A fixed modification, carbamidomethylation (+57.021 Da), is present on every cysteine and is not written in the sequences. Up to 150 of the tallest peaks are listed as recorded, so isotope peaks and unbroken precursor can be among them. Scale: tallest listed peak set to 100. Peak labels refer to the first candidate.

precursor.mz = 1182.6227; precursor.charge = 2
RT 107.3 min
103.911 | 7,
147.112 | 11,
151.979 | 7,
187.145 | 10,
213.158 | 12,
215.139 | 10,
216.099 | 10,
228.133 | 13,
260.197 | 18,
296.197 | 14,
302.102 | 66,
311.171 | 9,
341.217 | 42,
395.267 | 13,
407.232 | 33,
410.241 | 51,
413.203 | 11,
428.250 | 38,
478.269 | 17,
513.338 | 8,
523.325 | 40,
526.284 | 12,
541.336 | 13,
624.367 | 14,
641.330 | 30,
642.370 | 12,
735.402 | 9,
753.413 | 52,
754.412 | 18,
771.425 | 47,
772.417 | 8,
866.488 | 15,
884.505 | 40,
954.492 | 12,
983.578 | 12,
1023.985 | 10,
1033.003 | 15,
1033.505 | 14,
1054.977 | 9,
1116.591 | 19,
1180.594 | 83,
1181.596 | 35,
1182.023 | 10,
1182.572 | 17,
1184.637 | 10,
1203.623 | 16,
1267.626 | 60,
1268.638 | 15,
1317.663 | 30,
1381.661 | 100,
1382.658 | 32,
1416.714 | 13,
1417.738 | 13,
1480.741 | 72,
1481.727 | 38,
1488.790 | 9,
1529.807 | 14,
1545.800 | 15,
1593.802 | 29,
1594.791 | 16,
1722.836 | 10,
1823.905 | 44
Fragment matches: 147.112 = y1; 260.197 = y2; 407.232 = y3; 478.269 = y4; 641.330 = y5; 954.492 = y8; 1180.594 = y10; 1267.626 = y11; 1381.661 = y12; 1480.741 = y13; 1593.802 = y14; 1722.836 = y15; 1823.905 = y16; 213.158 = b2; 341.217 = b3; 428.250 = b4; 541.336 = b5; 642.370 = b6; 771.425 = b7; 884.505 = b8; 983.578 = b9; 1184.637 = b11; 1116.591 = y10-64; 1203.623 = y11-64; 1317.663 = y12-64; 1529.807 = y14-64; 410.241 = b4-18; 523.325 = b5-18; 624.367 = b6-18; 753.413 = b7-18; 866.488 = b8-18; 513.338 = a5; 187.145 = int LT-28; 215.139 = int LT; 216.099 = int QS; 228.133 = int VQ; 754.412 = b7-18 iso1; 1181.596 = y10 iso1; 1268.638 = y11 iso1; 1382.658 = y12 iso1; 1594.791 = y14 iso1
First choice: IVQSLTEIVNSPEAEIYAM(+15.99)LK (99%)
Theoretical neutral mass: 2363.2294 Da
Precursor mass error: +0.6 ppm
Backbone bonds with an ion: 16 of 20
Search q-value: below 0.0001
Neutral mass: 2363.231 Da
Residues whose order the peaks leave open: I1-V2, P12-E13, A14-I16

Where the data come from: Sample source (organism): Arabidopsis thaliana. Recorded for this sample: strain: Columbia-0; genotype: wild type. Protease: trypsin. Instrument: Q Exactive HF; fragmentation: HCD.